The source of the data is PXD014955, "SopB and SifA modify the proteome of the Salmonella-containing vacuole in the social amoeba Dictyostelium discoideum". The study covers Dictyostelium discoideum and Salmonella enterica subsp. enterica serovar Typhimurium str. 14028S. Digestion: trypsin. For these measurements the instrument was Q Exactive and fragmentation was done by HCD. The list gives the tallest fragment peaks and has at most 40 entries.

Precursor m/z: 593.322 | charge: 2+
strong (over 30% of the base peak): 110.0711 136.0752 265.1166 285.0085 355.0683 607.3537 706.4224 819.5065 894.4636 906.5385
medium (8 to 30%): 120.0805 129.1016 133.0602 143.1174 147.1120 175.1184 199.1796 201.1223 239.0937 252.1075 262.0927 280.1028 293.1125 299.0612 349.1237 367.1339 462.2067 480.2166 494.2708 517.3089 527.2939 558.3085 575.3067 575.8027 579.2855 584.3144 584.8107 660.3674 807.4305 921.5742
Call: [+27.9949]-NHSLVIGVYR (confidence 90%)
PTMs: formylation on the N-terminus; Formula: C53H84N16O15; Calculated monoisotopic mass: 1184.6302 Da; Intensity explained: 51%; Bonds covered: 6 of 9; Organism: Dictyostelium discoideum; Measured neutral mass: 1184.629 Da; Residues the ladder does not order: N1-H2, G7-Y9
Peaks accounted for:
mz,ion
110.0711,imm(H)
136.0752,imm(Y)
175.1184,y1
201.1223,int SL
252.1075,a2
262.0927,b2-H2O
280.1028,b2
349.1237,b3-H2O
367.1339,b3
462.2067,b4-H2O
480.2166,b4
494.2708,y4
579.2855,b5
584.3144,precursor-H2O++
584.8107,precursor-NH3++
607.3537,y5
706.4224,y6
819.5065,y7
906.5385,y8